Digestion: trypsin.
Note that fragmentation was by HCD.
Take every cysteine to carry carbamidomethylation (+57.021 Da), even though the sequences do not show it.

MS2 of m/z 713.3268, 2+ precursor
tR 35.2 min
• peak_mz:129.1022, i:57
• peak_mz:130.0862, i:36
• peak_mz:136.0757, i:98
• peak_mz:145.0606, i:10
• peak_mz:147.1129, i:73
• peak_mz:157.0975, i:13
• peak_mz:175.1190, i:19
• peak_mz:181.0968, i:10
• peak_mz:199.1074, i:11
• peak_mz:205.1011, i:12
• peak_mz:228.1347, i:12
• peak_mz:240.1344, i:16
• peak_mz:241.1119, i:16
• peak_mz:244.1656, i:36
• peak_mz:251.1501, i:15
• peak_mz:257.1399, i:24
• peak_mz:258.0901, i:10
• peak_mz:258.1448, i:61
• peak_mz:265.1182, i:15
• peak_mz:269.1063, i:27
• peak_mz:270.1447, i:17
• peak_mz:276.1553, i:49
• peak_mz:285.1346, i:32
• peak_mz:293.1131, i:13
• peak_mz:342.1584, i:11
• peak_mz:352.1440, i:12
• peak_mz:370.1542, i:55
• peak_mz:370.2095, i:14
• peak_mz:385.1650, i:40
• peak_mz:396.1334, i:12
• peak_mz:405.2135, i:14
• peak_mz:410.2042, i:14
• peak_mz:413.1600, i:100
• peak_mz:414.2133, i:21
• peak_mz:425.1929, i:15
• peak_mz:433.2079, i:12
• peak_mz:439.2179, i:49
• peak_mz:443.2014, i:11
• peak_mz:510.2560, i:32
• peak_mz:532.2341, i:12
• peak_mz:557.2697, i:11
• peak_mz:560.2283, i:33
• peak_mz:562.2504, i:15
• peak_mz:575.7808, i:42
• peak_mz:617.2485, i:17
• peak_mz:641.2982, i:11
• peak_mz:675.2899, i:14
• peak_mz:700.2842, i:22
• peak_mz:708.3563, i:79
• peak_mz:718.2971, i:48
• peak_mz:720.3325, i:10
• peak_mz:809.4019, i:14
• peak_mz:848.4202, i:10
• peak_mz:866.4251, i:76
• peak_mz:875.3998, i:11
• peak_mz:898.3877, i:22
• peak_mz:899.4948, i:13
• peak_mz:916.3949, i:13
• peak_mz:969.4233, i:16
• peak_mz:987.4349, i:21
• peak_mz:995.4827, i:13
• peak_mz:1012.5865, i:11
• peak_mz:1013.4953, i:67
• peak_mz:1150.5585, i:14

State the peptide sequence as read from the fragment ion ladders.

Given a precursor m/z of 713.3268 and a charge of 2+, the neutral mass equals 1424.639 Da.

y ions in order from the C-terminus, measured from water plus a proton (19.018):
y1 147.1129: +128.0951 = K
y2 276.1553: +129.0424 = E
y3 439.2179: +163.0626 = Y
y4 510.2560: +71.0381 = A
y6 708.3563: +198.1003 = a gap (could be P + T, in either order)
y7 809.4019: +101.0456 = T
y8 866.4251: +57.0232 = G
y9 1013.4953: +147.0702 = F
y10 1150.5585: +137.0632 = H
Remainder from the last y ion to MH+: 275.09 = a gap (could be M(+15.99) + Q, in either order)

b series, reading in from the N-terminus, initial value a proton (1.007):
b(n) 145.0606: +144.0533 = a gap (could be G + S, in either order)
b(n) 413.1600: +268.0994 = a gap (could be H + M, in either order)
b(n) 560.2283: +147.0683 = F
b(n) 617.2485: +57.0202 = G
b(n) 718.2971: +101.0486 = T
b(n) 916.3949: +198.0978 = a gap (could be P + T, in either order)
b(n) 987.4349: +71.0400 = A
From the final b ion to the whole peptide (MH+ minus water): 420.20 = residues left unassigned

From b 145.0606, y 1150.5585 and the neutral mass: 131.03 = M

Reading, N- to C-terminus: <gap 144.0533>MHFGT<gap 198.0978>AYEK (unresolved stretches are given as masses).

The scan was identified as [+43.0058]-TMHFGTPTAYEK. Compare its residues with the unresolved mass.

[+43.0058]-T weighs 144.053, for the gap of 144.0533.
PT weighs 198.100, for the gap of 198.0978.
Total: 1424.639 Da calculated, 1424.639 Da from the precursor.

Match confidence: 0.99
Peak annotations: 129.1022 (y1-H2O), 130.0862 (y1-NH3), 136.0757 (immonium Y), 145.0606 (b1), 147.1129 (y1), 181.0968 (int. TP-H2O), 199.1074 (int. TP), 241.1119 (int. MH-CO), 257.1399 (int. HF-CO), 258.0901 (b2-H2O), 258.1448 (y2-H2O), 265.1182 (int. YE-CO), 269.1063 (int. MH), 270.1447 (int. PTA), 276.1553 (y2), 285.1346 (int. HF), 293.1131 (int. YE), 342.1584 (int. HFG), 385.1650 (a3), 413.1600 (b3), 433.2079 (int. PTAY), 439.2179 (y3), 443.2014 (int. HFGT), 510.2560 (y4), 532.2341 (a4), 560.2283 (b4), 562.2504 (int. PTAYE), 575.7808 (y10^2), 617.2485 (b5), 641.2982 (y11^2), 700.2842 (b6-H2O), 708.3563 (y6), 718.2971 (b6), 809.4019 (y7), 848.4202 (y8-H2O), 866.4251 (y8), 898.3877 (b8-H2O), 916.3949 (b8), 969.4233 (b9-H2O), 987.4349 (b9), 995.4827 (y9-H2O), 1013.4953 (y9), 1150.5585 (y10)